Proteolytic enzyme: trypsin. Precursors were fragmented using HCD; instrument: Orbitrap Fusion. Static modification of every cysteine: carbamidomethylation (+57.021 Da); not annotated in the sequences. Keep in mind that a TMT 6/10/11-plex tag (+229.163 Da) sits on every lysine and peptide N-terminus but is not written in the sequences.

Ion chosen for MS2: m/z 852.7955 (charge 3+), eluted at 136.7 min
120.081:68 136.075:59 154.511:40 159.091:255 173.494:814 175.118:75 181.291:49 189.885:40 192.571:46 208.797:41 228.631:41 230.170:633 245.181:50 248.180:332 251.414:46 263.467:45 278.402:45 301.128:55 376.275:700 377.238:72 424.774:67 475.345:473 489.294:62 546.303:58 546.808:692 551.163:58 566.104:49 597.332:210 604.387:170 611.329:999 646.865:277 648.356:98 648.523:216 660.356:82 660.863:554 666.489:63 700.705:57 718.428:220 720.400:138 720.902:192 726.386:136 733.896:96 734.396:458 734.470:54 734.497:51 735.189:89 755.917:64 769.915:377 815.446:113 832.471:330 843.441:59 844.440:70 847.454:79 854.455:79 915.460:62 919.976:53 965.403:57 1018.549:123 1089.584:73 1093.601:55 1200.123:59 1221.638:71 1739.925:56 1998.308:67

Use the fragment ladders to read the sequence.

In neutral form, the 3+ precursor at m/z 852.7955 has a mass of 2555.365 Da.

y-ion ladder, read starting at the C-terminus, from H2O plus a proton (19.018):
y1 376.275: +357.257 = K(+229.16)
y2 475.345: +99.070 = V
y3 604.387: +129.042 = E
y4 718.428: +114.041 = N
y5 832.471: +114.043 = N
y6 1018.549: +186.078 = W
y7 1089.584: +71.035 = A
Remainder from the last y ion to MH+: 1466.79 = a gap, left open

b series | from N-terminus | start H+ (1.007):
b1 377.238: +376.231 = F with the terminal +229.16
b2 734.497: +357.259 = K(+229.16)

Between the cleavages of b 734.497 and y 1089.584, by the precursor mass: 733.30 = a gap, left open

Reading, N- to C-terminus: FK[gap 733.30]AWNNEVK (unresolved stretches are given as masses).

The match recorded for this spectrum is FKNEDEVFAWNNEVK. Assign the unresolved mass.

NEDEVF accounts for the 733.30 gap (calc. 733.292).
The peptide's calculated mass is 2555.363 Da.

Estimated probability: 99%
Peak labels: 120.08 F immonium | 159.09 W immonium | 230.17 cleaved tag | 301.13 int. WN | 376.28 y(1) | 377.24 b(1) | 424.77 b(3)^2 | 475.35 y(2) | 489.29 b(4)^2 | 546.81 b(5)^2 | 604.39 y(3) | 611.33 b(6)^2 | 660.86 b(7)^2 | 718.43 y(4) | 734.40 b(8)^2 | 734.50 b(2) | 769.92 b(9)^2 | 815.45 y(5)-NH3 | 832.47 y(5) | 919.98 b(11)^2 | 1018.55 y(6) | 1089.58 y(7)